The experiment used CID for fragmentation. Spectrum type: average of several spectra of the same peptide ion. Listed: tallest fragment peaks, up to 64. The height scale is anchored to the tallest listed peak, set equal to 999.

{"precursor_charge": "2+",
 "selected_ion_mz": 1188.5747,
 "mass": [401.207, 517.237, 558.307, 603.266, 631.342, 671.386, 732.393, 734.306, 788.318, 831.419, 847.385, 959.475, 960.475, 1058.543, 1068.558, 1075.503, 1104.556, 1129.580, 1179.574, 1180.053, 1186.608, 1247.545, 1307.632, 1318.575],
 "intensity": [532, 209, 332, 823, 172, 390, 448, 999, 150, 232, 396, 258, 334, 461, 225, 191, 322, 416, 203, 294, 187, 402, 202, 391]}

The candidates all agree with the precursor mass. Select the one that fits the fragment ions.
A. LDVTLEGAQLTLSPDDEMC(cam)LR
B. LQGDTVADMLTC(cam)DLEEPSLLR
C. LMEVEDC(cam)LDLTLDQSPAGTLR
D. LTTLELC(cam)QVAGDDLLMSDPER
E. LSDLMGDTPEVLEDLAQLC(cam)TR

LTTLELC(cam)QVAGDDLLMSDPER, candidate D.

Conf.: very high
Peaks accounted for: y6 = 734.306, y5 = 603.266, y3 = 401.207, b9 = 1058.543, b10 = 1129.580, y11 = 1247.545, y7 = 847.385, y12 = 1318.575, b6 = 671.386, y8 = 960.475, b5 = 558.307, p-NH3^2+ = 1180.053, b8 = 959.475, b7 = 831.419, y9 = 1075.503, b11 = 1186.608